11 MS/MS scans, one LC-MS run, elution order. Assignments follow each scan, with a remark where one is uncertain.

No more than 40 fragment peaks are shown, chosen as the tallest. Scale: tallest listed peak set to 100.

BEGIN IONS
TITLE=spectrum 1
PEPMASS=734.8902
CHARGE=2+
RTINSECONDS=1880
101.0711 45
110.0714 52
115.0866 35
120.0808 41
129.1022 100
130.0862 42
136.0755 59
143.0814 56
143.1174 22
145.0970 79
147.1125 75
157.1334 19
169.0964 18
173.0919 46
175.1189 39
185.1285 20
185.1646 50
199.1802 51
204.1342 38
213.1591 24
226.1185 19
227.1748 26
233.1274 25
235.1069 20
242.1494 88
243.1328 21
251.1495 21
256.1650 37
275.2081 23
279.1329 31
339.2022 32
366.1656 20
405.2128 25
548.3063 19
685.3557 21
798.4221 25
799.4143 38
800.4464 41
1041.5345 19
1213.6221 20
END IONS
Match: [Carbamyl]-VLTANELHSGTVGK
How sure: very likely
Theoretical neutral mass: 1467.7682 Da
Source protein: UDP-glucose 6-dehydrogenase (PCOR1329_LOCUS30423, A0ABN9SKV3)
Labelled peaks: 129.1022 (y1-H2O), 147.1125 (y1), 143.0814 (b1), 110.0714 (H immonium), 130.0862 (y1-NH3), 204.1342 (y2), 256.1650 (b2), 115.0866 (a1), 339.2022 (b3-H2O), 685.3557 (y7), 1213.6221 (y12), 1041.5345 (y10), 548.3063 (y6)

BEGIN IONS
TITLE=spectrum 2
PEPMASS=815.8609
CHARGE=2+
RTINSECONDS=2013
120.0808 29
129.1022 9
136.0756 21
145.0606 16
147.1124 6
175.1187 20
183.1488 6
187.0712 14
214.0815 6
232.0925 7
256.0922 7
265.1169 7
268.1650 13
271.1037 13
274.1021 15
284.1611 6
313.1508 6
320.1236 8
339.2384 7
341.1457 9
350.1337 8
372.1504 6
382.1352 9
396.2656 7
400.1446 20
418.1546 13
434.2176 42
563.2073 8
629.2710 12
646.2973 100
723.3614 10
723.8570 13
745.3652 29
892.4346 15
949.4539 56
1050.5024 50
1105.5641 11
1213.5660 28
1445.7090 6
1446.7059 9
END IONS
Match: SGSGEYTGFVPDMQR
How sure: near certain
Theoretical neutral mass: 1629.7093 Da
Peptide ends: one end was not made by the enzyme
Labelled peaks: 646.2973 (y5), 949.4539 (y8), 1050.5024 (y9), 434.2176 (y3), 745.3652 (y6), 120.0808 (F immonium), 1213.5660 (y10), 136.0756 (Y immonium), 175.1187 (y1), 400.1446 (b5-H2O), 145.0606 (b2), 892.4346 (y7), 274.1021 (internal SGE), 187.0712 (internal GE), 271.1037 (b4-H2O), 418.1546 (b5), 629.2710 (y5-NH3), 350.1337 (internal GEY), 563.2073 (b6-H2O), 256.0922 (internal SGE-H2O), 265.1169 (internal YT), 232.0925 (b3), 214.0815 (b3-H2O)

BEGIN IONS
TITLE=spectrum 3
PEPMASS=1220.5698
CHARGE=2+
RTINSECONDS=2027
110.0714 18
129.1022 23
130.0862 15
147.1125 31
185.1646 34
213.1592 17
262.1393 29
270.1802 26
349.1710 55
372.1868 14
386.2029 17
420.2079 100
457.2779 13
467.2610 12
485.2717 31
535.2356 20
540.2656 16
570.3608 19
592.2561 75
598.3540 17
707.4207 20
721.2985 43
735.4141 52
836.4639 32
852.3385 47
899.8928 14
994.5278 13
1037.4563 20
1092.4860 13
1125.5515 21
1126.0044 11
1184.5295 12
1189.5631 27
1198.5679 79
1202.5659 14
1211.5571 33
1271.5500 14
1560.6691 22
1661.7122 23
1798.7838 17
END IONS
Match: VIGASGIHTGTMSFGK[Methyl]M[Oxidation]E[Methyl]GDASDK
How sure: likely
Runners-up: VIGASGIHTGTM[Oxidation]SFGK[Methyl]ME[Methyl]GDASDK [long shot]
Too few site-determining ions to place the modification firmly.
Labelled peaks (best match): 420.2079 (y4), 592.2561 (y6), 349.1710 (y3), 735.4141 (b8), 185.1646 (a2), 836.4639 (b9), 485.2717 (b6), 147.1125 (y1), 262.1393 (y2), 270.1802 (b3), 129.1022 (y1-H2O), 707.4207 (a8), 535.2356 (y5), 570.3608 (a7), 110.0714 (H immonium), 598.3540 (b7), 213.1592 (b2), 130.0862 (y1-NH3), 994.5278 (b11), 457.2779 (a6), 467.2610 (b6-H2O)

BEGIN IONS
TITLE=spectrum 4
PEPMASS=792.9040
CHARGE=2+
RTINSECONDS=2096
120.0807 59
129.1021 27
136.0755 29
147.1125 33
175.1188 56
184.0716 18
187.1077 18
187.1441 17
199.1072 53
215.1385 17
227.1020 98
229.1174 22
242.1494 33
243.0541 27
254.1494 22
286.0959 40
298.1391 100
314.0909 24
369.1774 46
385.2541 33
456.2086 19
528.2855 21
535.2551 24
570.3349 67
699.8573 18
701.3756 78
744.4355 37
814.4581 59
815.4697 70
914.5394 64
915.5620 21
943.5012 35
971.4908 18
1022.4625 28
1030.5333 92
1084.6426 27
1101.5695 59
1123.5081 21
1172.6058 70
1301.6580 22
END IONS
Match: VSPEAAGE[Methyl]IM[Oxidation]GGAPIR
How sure: very likely
Theoretical neutral mass: 1583.7977 Da
Source protein: K Homology domain-containing protein (PCOR1329_LOCUS14599, A0ABN9QZS3)
Labelled peaks: 298.1391 (internal PEA), 1030.5333 (y10), 1172.6058 (y12), 570.3349 (y6), 1101.5695 (y11), 175.1188 (y1), 369.1774 (internal PEAA), 385.2541 (y3), 1301.6580 (y13), 699.8573 (y14 2+), 187.1077 (b2)

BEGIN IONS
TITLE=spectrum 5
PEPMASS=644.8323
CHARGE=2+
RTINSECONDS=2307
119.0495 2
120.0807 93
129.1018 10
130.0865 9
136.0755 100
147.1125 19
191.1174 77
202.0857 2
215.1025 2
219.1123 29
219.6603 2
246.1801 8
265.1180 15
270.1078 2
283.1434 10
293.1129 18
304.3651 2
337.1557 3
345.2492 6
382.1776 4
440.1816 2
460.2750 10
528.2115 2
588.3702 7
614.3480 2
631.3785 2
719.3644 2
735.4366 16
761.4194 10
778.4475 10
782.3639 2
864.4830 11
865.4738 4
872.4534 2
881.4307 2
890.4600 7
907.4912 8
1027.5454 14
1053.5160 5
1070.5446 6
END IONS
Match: AFYEFK[Carbamyl]DVVK
How sure: very likely
Theoretical neutral mass: 1287.6499 Da
Source protein: Peridinin-chlorophyll a-binding protein (PCP, A0A2U8YM09)
Labelled peaks: 136.0755 (Y immonium), 120.0807 (F immonium), 191.1174 (a2), 219.1123 (b2), 147.1125 (y1), 293.1129 (internal YE), 265.1180 (internal YE-CO), 129.1018 (y1-H2O), 761.4194 (y6-NH3), 778.4475 (y6), 460.2750 (y4), 130.0865 (y1-NH3), 907.4912 (y7), 246.1801 (y2), 890.4600 (y7-NH3), 1070.5446 (y8), 345.2492 (y3), 1053.5160 (y8-NH3), 382.1776 (b3), 614.3480 (y5-NH3), 440.1816 (internal FYE), 215.1025 (internal DV), 631.3785 (y5)

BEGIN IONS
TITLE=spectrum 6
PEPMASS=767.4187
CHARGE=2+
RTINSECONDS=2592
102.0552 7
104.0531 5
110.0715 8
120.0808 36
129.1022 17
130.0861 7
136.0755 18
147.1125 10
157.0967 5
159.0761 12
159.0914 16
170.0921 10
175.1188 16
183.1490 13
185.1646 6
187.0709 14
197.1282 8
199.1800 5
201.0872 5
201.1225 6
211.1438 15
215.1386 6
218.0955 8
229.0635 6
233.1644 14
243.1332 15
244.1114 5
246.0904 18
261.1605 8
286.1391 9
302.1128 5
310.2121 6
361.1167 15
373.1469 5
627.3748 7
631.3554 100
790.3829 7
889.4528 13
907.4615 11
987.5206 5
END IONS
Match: VHEQLGGSVPIVGEL
How sure: toss-up
Labelled peaks: 243.1332 (y2-H2O), 889.4528 (b9-H2O), 907.4615 (b9), 110.0715 (H immonium), 102.0552 (E immonium), 790.3829 (b8-H2O), 627.3748 (y6)

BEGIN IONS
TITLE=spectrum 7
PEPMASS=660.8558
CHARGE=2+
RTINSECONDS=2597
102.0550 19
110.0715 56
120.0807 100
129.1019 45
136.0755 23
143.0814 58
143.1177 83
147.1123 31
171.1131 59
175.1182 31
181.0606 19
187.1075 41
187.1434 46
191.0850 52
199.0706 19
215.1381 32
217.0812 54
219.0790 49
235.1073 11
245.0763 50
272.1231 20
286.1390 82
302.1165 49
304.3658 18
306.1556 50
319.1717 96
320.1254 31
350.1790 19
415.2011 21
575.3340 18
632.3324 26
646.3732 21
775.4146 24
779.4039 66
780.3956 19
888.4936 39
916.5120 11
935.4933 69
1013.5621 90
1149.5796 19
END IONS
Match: GIDVGVFVVDGSR picked at isotope +1
How sure: near certain
Theoretical neutral mass: 1318.6881 Da
Source protein: Chaperone DnaJ C-terminal domain-containing protein (PCOR1329_LOCUS61625, A0ABN9VZK7)
Labelled peaks: 120.0807 (F immonium), 319.1717 (y3), 143.1177 (a2), 286.1390 (b3), 935.4933 (y9), 779.4039 (y7), 171.1131 (b2), 175.1182 (y1), 632.3324 (y6), 272.1231 (internal DVG), 1149.5796 (y11)

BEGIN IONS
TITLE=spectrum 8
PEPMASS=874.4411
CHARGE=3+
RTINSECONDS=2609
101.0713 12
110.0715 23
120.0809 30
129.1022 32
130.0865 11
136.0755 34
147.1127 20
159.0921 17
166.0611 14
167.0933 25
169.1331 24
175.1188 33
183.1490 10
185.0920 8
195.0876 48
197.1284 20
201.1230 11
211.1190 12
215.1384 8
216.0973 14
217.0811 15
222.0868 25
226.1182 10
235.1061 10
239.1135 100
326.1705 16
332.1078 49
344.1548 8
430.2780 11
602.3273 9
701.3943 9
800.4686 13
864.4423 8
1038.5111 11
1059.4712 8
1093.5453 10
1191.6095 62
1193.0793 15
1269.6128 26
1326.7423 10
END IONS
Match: THPVEIFYTAEPERDYLEAAIR picked at isotope +1
How sure: toss-up
Labelled peaks: 239.1135 (b2), 1191.6095 (y20 2+), 136.0755 (Y immonium), 175.1188 (y1), 120.0809 (F immonium), 110.0715 (H immonium), 326.1705 (internal PVE), 211.1190 (a2), 430.2780 (y4), 1093.5453 (y18 2+)

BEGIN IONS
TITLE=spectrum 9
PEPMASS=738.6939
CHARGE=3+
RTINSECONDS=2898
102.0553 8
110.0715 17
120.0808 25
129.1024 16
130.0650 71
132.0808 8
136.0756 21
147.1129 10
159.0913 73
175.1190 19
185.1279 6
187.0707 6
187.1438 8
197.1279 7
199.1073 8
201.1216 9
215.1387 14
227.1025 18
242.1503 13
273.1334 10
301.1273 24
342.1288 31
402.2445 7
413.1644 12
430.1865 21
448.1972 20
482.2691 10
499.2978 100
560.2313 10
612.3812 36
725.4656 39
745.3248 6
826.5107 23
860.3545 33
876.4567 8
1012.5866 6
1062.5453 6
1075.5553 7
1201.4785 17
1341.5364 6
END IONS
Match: HYFPEADPEDWTLIPAGVR picked at isotope +1
How sure: near certain
Theoretical neutral mass: 2212.0589 Da
Source protein: Malate dehydrogenase (quinone) (PCOR1329_LOCUS59276, A0ABN9VLV4)
Labelled peaks: 499.2978 (y5), 159.0913 (W immonium), 725.4656 (y7), 612.3812 (y6), 860.3545 (b7), 342.1288 (internal DPE), 120.0808 (F immonium), 301.1273 (b2), 826.5107 (y8), 136.0756 (Y immonium), 430.1865 (b3-H2O), 448.1972 (b3), 175.1190 (y1), 227.1025 (internal PE), 110.0715 (H immonium), 1201.4785 (b10), 215.1387 (internal TL), 413.1644 (internal PEAD), 482.2691 (y5-NH3), 102.0553 (E immonium), 199.1073 (internal PE-CO), 187.1438 (internal TL-CO), 402.2445 (y4), 197.1279 (internal TL-H2O), 1012.5866 (y9), 745.3248 (b6), 187.0707 (internal AD)

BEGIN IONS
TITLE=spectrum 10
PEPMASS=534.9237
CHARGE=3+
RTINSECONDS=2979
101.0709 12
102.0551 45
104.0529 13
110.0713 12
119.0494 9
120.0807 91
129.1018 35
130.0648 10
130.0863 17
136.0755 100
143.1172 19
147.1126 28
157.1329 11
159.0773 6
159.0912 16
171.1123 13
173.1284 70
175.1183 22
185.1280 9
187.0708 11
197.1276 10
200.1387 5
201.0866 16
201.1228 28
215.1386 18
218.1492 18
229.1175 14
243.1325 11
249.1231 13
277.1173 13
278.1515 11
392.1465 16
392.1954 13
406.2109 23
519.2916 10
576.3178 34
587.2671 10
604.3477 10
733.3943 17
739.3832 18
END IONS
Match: SLFEDAAEYGLGMAK picked at isotope +1
How sure: near certain
Theoretical neutral mass: 1600.7443 Da
Labelled peaks: 136.0755 (Y immonium), 120.0807 (F immonium), 173.1284 (a2), 102.0551 (E immonium), 129.1018 (y1-H2O), 576.3178 (y6), 147.1126 (y1), 201.1228 (b2), 406.2109 (y4), 143.1172 (internal GL-CO), 218.1492 (y2), 739.3832 (y7), 130.0863 (y1-NH3), 392.1465 (internal FED), 201.0866 (internal AE), 171.1123 (internal GL), 249.1231 (internal FE-CO), 104.0529 (M immonium), 277.1173 (internal FE), 187.0708 (internal DA), 519.2916 (y5), 159.0773 (internal DA-CO), 200.1387 (y2-H2O)

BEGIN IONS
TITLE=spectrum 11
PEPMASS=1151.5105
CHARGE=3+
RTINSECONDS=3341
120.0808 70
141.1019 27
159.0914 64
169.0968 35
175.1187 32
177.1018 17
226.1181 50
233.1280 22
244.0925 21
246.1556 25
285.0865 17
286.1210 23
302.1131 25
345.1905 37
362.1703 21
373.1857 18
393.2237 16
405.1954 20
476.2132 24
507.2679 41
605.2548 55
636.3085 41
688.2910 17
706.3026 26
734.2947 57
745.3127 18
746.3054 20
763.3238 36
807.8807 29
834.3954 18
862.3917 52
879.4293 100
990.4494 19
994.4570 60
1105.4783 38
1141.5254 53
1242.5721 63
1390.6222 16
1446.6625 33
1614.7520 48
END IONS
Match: AFE[Methyl]NETGVQDPMGFWDPAGFTFDGSVENFAR
How sure: likely
Labelled peaks: 879.4293 (y8), 120.0808 (F immonium), 159.0914 (W immonium), 1242.5721 (y11), 994.4570 (y9), 734.2947 (internal PMGFWD), 605.2548 (b5), 1141.5254 (y10), 862.3917 (b8), 226.1181 (internal PAG), 1614.7520 (y15), 636.3085 (y5), 507.2679 (y4), 1105.4783 (b10), 763.3238 (b7), 169.0968 (internal PA), 1446.6625 (y13), 175.1187 (y1), 807.8807 (y15 2+), 141.1019 (internal PA-CO), 706.3026 (b6), 246.1556 (y2), 302.1131 (internal WD), 476.2132 (b4), 286.1210 (internal PMG), 362.1703 (b3), 244.0925 (internal NE), 990.4494 (b9), 373.1857 (internal PAGF), 834.3954 (a8), 745.3127 (b7-H2O), 688.2910 (b6-H2O), 393.2237 (y3)

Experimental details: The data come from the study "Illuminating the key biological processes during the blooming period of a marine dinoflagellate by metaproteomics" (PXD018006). Sample from Prorocentrum donghaiense. Protease: trypsin. Run on Q Exactive HF, fragmented with HCD.